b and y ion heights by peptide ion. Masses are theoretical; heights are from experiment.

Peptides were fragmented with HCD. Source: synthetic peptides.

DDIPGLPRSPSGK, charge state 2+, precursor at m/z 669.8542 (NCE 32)
147.113|190 "y1",
204.134|247 "y2",
231.061|994 "b2",
291.166|35 "y3",
344.145|469 "b3",
364.706|100 "y7++",
388.219|131 "y4",
421.248|179 "y8++",
441.198|45 "b4",
449.759|147 "y9++",
475.251|98 "y5",
476.248|25 "b9++",
498.285|10000 "y10++",
554.827|903 "y11++",
611.304|62 "b6",
612.341|81 "y12++",
631.352|84 "y6",
728.405|2837 "y7",
841.489|227 "y8",
864.457|17 "b8",
898.510|1176 "y9",
951.489|47 "b9",
995.563|5435 "y10",
1108.647|30 "y11",
1135.574|48 "b11",
1192.596|60 "b12"

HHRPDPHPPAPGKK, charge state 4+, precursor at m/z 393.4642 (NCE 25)
147.113|1738 "y1",
215.145|843 "y4++",
275.125|333 "b2",
293.144|835 "b7+++",
299.190|1062 "y6++",
322.157|7305 "b5++",
347.716|9131 "y7++",
370.683|808 "b6++",
381.525|2025 "b10+++",
429.282|3013 "y4",
439.212|10000 "b7++",
464.772|1512 "y9++",
475.581|718 "b13+++",
478.597|407 "y13+++",
487.739|571 "b8++",
500.319|572 "y5",
571.784|1146 "b10++",
597.372|2864 "y6",
643.306|3076 "b5",
648.821|705 "b12++",
694.425|2788 "y7",
740.359|568 "b6"

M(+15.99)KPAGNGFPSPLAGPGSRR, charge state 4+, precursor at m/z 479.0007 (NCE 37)
175.119|2615 "y1",
276.138|536 "b2",
304.179|632 "y9+++",
308.150|284 "b6++",
315.178|412 "y6++",
336.660|318 "b7++",
350.696|1119 "y7++",
365.540|368 "y11+++",
407.238|1013 "y8++",
444.228|307 "b4",
455.764|7114 "y9++",
499.281|2070 "y10++",
501.249|294 "b5",
547.807|10000 "y11++",
572.326|699 "y5",
629.348|734 "y6",
672.313|1969 "b7",
700.385|1019 "y7",
813.469|635 "y8"

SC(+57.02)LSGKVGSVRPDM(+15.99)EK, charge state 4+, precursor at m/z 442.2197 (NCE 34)
147.113|4858 "y1",
212.099|487 "y3++",
248.070|7607 "b2",
276.155|897 "y2",
317.155|255 "b6++",
361.154|1376 "b3",
396.189|382 "y6++",
410.220|262 "b12+++",
421.224|950 "y11+++",
423.191|1661 "y3",
440.231|1818 "y12+++",
445.724|456 "y7++",
469.242|7402 "y13+++",
489.240|1057 "y8++",
506.936|2318 "y14+++",
517.750|9873 "y9++",
560.280|778 "y15+++",
567.285|10000 "y10++",
631.332|1273 "y11++",
633.302|255 "b6",
635.271|1147 "y5",
659.843|3298 "y12++",
703.359|5396 "y13++",
791.372|285 "y6",
977.472|398 "y8",
1034.494|2341 "y9",
1133.562|1121 "y10"

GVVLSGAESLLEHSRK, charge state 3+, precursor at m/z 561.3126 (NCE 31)
147.113|128 "y1",
157.097|1361 "b2",
256.166|2524 "b3",
303.214|60 "y2",
369.250|136 "b4",
390.246|452 "y3",
456.282|116 "b5",
485.277|556 "y8++",
527.305|743 "y4",
549.799|529 "y9++",
585.317|538 "y10++",
613.828|2910 "y11++",
656.347|1166 "y5",
657.344|10000 "y12++",
713.886|5981 "y13++",
763.420|3523 "y14++",
769.432|1371 "y6",
882.516|464 "y7",
969.548|888 "y8",
1098.590|496 "y9",
1226.649|222 "y11",
1313.681|393 "y12"

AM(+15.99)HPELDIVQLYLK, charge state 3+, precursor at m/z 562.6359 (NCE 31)
147.113|1833 "y1",
227.099|422 "b4++",
260.197|1906 "y2",
291.621|464 "b5++",
332.705|324 "y5++",
348.163|141 "b6++",
356.139|2024 "b3",
382.239|414 "y6++",
405.676|2573 "b7++",
423.260|2396 "y3",
462.218|717 "b8++",
536.344|3413 "y4",
575.782|244 "b10++",
582.234|1608 "b5",
617.358|139 "y10++",
664.403|7339 "y5",
695.318|1102 "b6",
763.471|6089 "y6",
810.345|10000 "b7",
876.555|1169 "y7",
923.429|6543 "b8",
991.582|734 "y8",
1022.498|1110 "b9",
1150.556|417 "b10"

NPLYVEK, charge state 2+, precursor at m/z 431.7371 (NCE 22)
147.113|1254 "y1",
212.103|1129 "b2",
276.155|1226 "y2",
325.187|1349 "b3",
326.189|480 "y5++",
374.716|10000 "y6++",
375.224|3499 "y3",
488.250|324 "b4",
538.287|4927 "y4",
587.319|200 "b5",
651.371|2886 "y5",
716.361|293 "b6",
748.424|966 "y6"

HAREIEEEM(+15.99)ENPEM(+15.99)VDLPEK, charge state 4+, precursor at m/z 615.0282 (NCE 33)
147.113|2222 "y1",
209.103|845 "b2",
276.155|1053 "y2",
365.204|212 "b3",
368.690|825 "b6++",
373.208|8960 "y3",
381.170|1357 "b9+++",
433.212|3091 "b7++",
462.198|302 "b11+++",
486.292|3926 "y4",
488.736|310 "y8++",
494.247|271 "b4",
497.733|9238 "b8++",
537.263|4072 "y9++",
571.251|10000 "b9++",
594.284|395 "y10++",
601.319|2737 "y5",
607.331|1188 "b5",
635.772|4773 "b10++",
692.794|7935 "b11++",
700.388|2803 "y6",
736.374|1713 "b6",
805.841|321 "b13++",
847.423|5376 "y7",
865.416|2365 "b7",
976.466|1027 "y8",
994.459|2257 "b8",
1073.518|1726 "y9"

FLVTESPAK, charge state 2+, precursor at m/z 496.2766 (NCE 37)
147.113|1610 "y1",
218.150|1183 "y2",
261.160|4541 "b2",
315.203|10000 "y3",
316.666|39 "y6++",
360.228|107 "b3",
402.235|5303 "y4",
461.276|41 "b4",
531.277|1406 "y5",
632.325|5566 "y6",
731.393|6938 "y7",
844.477|967 "y8"

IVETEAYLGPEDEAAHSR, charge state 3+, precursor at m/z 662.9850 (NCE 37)
175.119|737 "y1",
200.109|133 "y3++",
213.160|3445 "b2",
262.151|1235 "y2",
342.202|435 "b3",
393.180|216 "y7++",
399.210|1505 "y3",
443.250|98 "b4",
457.702|109 "y8++",
470.247|1554 "y4",
506.228|2566 "y9++",
534.739|2981 "y10++",
541.284|2489 "y5",
591.281|679 "y11++",
643.330|221 "b6",
670.327|3062 "y6",
672.813|175 "y12++",
708.331|170 "y13++",
785.354|2949 "y7",
806.393|114 "b7",
914.396|1614 "y8",
1011.449|4500 "y9",
1068.470|10000 "y10",
1181.555|3425 "y11",
1344.618|967 "y12",
1415.655|495 "y13"

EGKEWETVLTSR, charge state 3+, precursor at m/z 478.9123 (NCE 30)
175.119|883 "y1",
238.645|238 "y4++",
262.151|817 "y2",
363.199|4749 "y3",
444.209|282 "b4",
476.283|10000 "y4",
575.351|2220 "y5",
630.288|304 "b5",
676.399|1996 "y6",
759.331|380 "b6",
805.441|100 "y7",
860.378|497 "b7",
959.447|153 "b8"

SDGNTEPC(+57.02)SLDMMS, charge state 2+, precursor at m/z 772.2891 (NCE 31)
106.050|1026 "y1",
203.066|3181 "b2",
237.090|7231 "y2",
374.131|2209 "b4",
475.178|1605 "b5",
604.221|4868 "b6",
940.357|10000 "y8",
948.336|1097 "b9",
1061.420|2053 "b10",
1176.447|6914 "b11",
1307.488|2534 "b12"

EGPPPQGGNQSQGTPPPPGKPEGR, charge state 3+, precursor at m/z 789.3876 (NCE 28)
232.140|236 "y2",
284.124|326 "b3",
370.706|89 "y7++",
381.177|131 "b4",
419.233|1073 "y8++",
458.236|260 "y4",
467.759|1098 "y9++",
516.285|10000 "y10++",
566.809|147 "y11++",
595.320|103 "y12++",
606.288|715 "b6",
663.310|249 "b7",
702.865|176 "y14++",
720.331|83 "b8",
740.405|408 "y7",
834.374|193 "b9",
837.458|901 "y8",
880.937|302 "y18++",
934.510|1453 "y9",
944.967|106 "y19++",
962.433|263 "b10",
993.493|434 "y20++",
1031.563|2756 "y10",
1042.019|207 "y21++",
1049.465|178 "b11",
1177.523|90 "b12",
1189.632|161 "y12",
1234.545|126 "b13",
1335.592|1421 "b14"

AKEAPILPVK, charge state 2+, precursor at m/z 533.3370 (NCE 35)
147.113|6069 "y1",
200.139|5537 "b2",
246.181|828 "y2",
329.182|2242 "b3",
333.731|609 "y6++",
343.234|10000 "y3",
400.219|1398 "b4",
456.318|2025 "y4",
497.818|1892 "y9++",
610.356|612 "b6",
666.455|4568 "y6",
723.440|1034 "b7",
737.492|3667 "y7",
866.535|4482 "y8"